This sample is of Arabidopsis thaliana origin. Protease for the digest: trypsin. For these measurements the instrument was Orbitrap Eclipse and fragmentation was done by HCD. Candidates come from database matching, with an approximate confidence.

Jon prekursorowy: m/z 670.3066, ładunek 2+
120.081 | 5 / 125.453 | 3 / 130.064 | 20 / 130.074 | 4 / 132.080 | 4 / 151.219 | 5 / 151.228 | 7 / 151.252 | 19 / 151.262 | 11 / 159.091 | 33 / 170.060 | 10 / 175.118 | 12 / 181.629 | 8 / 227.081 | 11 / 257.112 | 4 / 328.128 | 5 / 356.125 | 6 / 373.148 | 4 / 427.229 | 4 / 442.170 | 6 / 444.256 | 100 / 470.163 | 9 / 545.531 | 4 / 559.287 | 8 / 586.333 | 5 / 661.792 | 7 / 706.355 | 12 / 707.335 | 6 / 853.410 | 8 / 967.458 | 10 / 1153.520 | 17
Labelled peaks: {"444.26": "y4", "159.09": "immonium W", "1153.52": "y10", "706.36": "y6", "175.12": "y1", "967.46": "y8", "470.16": "b4-NH3", "559.29": "y5", "853.41": "y7", "661.79": "prec-NH3++", "120.08": "immonium F", "373.15": "b3", "427.23": "y4-NH3"}
Peptide: WGENFFDPATR, 99%
Molecular formula: C62H82N16O18
Monoisotopic mass: 1338.5993 Da
Protein: Elongation factor 2 (LOS1, Q9ASR1)
Position in protein: 245-255
Organism: Arabidopsis thaliana